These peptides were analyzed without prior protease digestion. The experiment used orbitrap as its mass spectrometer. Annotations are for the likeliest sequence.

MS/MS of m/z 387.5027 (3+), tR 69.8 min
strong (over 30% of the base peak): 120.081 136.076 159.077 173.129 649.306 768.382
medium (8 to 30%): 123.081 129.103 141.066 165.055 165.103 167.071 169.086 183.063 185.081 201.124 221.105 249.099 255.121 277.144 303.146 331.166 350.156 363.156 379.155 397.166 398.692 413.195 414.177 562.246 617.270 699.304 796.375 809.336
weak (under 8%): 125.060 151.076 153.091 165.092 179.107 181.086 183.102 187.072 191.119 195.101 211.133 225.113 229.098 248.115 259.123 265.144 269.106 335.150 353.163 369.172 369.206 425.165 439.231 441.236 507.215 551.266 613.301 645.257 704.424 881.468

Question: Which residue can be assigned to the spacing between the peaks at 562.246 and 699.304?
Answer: Between the peaks lies a gap of 137.058, matching histidine (H), for which the residue mass is 137.059.

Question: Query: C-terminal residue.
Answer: Phenylalanine, i.e. F.

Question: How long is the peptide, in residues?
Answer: A total of 9 residues.

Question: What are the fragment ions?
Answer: {"303.146": "y2", "562.246": "y4", "699.304": "y5", "350.156": "y5 2+", "187.072": "b2", "413.195": "y3-H2O", "159.077": "a2", "397.166": "int(QHM)", "120.081": "Imm-F"}

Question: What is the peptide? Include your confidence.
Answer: DAFQHMQHF
Match confidence: near certain, 99%

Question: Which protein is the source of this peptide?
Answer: Serine/threonine-protein kinase mTOR (MTOR, P42345), residues 1712 to 1720.

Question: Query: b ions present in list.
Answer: b2.